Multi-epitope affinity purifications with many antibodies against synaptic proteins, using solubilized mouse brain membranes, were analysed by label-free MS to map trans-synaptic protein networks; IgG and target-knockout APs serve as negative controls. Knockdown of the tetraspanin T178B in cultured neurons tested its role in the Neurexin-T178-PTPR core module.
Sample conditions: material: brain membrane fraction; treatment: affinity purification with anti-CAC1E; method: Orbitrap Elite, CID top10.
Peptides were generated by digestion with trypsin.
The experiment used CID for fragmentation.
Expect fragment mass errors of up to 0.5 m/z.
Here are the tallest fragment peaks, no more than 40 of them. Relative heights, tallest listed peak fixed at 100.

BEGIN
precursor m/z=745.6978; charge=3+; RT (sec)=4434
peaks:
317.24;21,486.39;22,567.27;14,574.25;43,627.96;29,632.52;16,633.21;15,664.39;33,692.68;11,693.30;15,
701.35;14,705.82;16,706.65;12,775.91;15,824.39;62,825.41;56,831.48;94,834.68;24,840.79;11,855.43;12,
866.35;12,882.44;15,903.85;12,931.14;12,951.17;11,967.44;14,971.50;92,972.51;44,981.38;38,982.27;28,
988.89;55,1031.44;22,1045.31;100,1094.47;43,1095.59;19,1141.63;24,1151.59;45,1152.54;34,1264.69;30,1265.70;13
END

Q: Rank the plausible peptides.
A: {"LDDTEPYFIGIFC(cam)FEAGIK": "99%"}

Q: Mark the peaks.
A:
y3	317.24
y6	664.39
y7	824.39
y8	971.50
y8^2	486.39
y10	1141.63
y11^2	627.96
y12^2	701.35
y14^2	831.48
b5	574.25
b8	981.38
b9	1094.47
b10	1151.59
b11	1264.69
b11^2	633.21
b17^2	988.89
b18^2	1045.31
b10-18^2	567.27
b16-18^2	951.17
y8 13C	972.51
b8 13C	982.27
b9 13C	1095.59
b10 13C	1152.54
b11 13C	1265.70

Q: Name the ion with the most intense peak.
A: That peak, m/z 1045.31, is b18^2: the first 18 residues (LDDTEPYFIGIFCFEAGI), charge 2+.

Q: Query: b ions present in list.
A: b5, b8, b9, b10, b11, b17 and b18.